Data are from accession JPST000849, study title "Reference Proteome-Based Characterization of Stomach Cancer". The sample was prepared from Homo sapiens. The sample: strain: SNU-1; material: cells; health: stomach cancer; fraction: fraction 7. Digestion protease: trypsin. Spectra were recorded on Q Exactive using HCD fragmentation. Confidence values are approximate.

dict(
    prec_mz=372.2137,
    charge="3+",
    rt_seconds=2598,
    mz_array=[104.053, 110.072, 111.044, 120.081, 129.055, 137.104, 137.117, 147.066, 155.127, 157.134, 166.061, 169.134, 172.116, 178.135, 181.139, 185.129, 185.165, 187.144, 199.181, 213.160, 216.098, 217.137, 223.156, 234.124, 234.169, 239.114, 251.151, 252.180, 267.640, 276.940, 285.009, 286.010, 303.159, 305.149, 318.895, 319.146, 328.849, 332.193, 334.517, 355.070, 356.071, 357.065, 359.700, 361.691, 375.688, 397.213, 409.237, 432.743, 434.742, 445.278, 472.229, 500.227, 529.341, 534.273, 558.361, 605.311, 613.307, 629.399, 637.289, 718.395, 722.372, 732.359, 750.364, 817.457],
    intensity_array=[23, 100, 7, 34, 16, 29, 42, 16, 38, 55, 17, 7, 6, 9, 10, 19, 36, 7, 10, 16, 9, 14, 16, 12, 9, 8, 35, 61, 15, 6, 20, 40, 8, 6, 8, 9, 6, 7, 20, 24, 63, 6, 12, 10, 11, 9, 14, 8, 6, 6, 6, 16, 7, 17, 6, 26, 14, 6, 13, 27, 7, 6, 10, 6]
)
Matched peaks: 110.072 -> H immonium; 252.180 -> y2; 137.117 -> y1-H2O; 155.127 -> y1; 251.151 -> b2; 120.081 -> F immonium; 334.517 -> y8+++; 500.227 -> int HTNF; 223.156 -> a2; 613.307 -> b5; 375.688 -> b6++; 750.364 -> b6; 234.169 -> y2-H2O; 432.743 -> y7++; 722.372 -> a6; 732.359 -> b6-H2O
Top hit: LHTNFHIPK[+8.0142]
Probability correct: 98%
Chemical formula: C46[13C]6H79N13[15N]2O12
Calculated mass: 1113.6175 Da
Mass error: +1.6 ppm
Matched intensity: 37%
Bond coverage: 6 of 8
Protein match: Tyrosine-protein kinase BAZ1B (BAZ1B, Q9UIG0)
Location: 378-386
Species: Homo sapiens
Observed mass: 1113.619 Da